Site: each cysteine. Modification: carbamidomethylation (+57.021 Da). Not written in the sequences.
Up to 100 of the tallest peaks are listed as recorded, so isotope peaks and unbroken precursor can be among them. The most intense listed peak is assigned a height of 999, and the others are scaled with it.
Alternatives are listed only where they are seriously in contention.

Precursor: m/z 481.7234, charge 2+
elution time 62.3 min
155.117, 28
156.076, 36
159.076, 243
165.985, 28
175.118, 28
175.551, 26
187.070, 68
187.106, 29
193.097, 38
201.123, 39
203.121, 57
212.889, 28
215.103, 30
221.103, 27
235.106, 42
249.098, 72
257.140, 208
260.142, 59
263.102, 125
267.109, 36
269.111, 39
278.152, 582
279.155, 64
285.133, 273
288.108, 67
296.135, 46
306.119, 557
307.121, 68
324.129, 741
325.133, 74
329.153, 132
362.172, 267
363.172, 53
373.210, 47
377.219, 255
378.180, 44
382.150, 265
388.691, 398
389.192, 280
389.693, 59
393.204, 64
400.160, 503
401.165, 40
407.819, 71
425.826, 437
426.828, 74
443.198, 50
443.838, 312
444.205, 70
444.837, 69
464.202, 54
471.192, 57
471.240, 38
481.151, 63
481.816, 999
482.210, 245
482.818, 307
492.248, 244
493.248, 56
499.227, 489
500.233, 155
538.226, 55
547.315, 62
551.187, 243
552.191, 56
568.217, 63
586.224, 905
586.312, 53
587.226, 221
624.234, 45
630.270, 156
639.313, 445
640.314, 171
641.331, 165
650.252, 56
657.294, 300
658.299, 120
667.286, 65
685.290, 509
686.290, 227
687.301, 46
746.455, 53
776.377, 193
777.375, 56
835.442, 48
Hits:
1. GEHFDVMK | very strong
Modifications: none | Error: -0.5 ppm | Explained intensity: 67% | Bonds covered: 5 of 7 | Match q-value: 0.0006 | Order taken from the database: G1-E2, M7-K8
Peak labels:
586.224	b5
324.129	b3
278.152	y2
306.119	b3-H2O
685.290	b6
400.160	internal HFD
499.227	internal HFDV
639.313	y5
388.691	y6 2+
657.294	a6
389.192	y6 2+ M+1
285.133	internal HF
362.172	internal FDV
377.219	y3
492.248	y4
159.076	a2
686.290	b6 M+1
587.226	b5 M+1
257.140	internal HF-CO
776.377	y6
640.314	y5 M+1
500.233	internal HFDV M+1
263.102	internal FD
658.299	a6 M+1
325.133	b3 M+1
249.098	internal EH-H2O
444.205	y7-H2O 2+
307.121	b3-H2O M+1
187.070	b2
667.286	b6-H2O
279.155	y2 M+1
568.217	b5-H2O
389.693	y6 2+ M+2
260.142	y2-H2O
471.192	b4
777.375	y6 M+1
493.248	y4 M+1
363.172	internal FDV M+1
296.135	a3
235.106	internal FD-CO
401.165	internal HFD M+1
267.109	internal EH
215.103	internal DV
187.106	internal DV-CO

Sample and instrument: Recorded for this sample: organism: Trichodesmium; material: colonies of mixed morphology; setting: open ocean surface, subtropical Atlantic; extract: SDS protein extract, tryptic digest. Proteins were digested with trypsin. The peptides were measured on Q Exactive HF.